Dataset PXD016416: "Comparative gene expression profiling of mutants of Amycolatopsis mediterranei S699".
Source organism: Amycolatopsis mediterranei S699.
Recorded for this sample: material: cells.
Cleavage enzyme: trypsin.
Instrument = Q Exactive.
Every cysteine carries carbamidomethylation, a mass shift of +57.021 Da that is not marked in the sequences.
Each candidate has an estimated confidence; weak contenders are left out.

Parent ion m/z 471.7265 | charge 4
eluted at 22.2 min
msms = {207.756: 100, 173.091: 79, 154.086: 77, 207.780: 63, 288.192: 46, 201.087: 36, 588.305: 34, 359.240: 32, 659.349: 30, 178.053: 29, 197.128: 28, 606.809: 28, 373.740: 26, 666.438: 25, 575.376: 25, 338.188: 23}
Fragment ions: 359.240: y3 +AIR; 588.305: y5 +ND; 659.349: y6 +A; 201.087: b2 +AE; 606.809: y12-NH3^2+; 173.091: a2
Ranked matches:
1. AETESHQAAGDKANDAIR, probability 60%
Precursor neutral mass: 1882.877 Da